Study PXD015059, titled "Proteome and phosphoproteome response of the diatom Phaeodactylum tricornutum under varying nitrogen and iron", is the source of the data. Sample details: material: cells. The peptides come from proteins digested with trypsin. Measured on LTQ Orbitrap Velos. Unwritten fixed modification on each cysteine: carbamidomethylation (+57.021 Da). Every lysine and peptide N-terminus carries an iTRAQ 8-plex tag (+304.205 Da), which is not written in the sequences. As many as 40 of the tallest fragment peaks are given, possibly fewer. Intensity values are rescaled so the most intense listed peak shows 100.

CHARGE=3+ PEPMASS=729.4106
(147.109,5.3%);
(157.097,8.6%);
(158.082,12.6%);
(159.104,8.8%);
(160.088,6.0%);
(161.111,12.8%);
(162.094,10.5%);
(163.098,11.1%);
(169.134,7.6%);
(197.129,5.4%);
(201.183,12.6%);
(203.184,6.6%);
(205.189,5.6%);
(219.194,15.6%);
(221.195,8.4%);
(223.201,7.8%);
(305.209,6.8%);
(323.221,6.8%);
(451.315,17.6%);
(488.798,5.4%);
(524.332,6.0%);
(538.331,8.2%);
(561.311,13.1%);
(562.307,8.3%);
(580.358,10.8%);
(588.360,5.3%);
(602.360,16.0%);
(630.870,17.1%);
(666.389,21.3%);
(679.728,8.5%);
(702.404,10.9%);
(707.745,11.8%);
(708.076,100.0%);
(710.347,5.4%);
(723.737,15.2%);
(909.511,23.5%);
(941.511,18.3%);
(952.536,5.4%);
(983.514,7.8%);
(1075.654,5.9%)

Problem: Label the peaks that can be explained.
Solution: 451.32 [y1] | 580.36 [y2] | 983.51 [y6] | 488.80 [b6(2+)] | 1075.65 [b7] | 538.33 [b7(2+)] | 602.36 [b8(2+)] | 630.87 [b9(2+)] | 666.39 [b10(2+)] | 708.08 [parent-CH4SO(3+)] | 723.74 [parent-NH3(3+)]

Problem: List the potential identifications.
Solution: SLRPAFVQGAM[+15.9949]QEK [99%]

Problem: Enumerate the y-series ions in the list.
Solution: y1, y2 and y6.

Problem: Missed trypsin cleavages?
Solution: Missed sites: 0.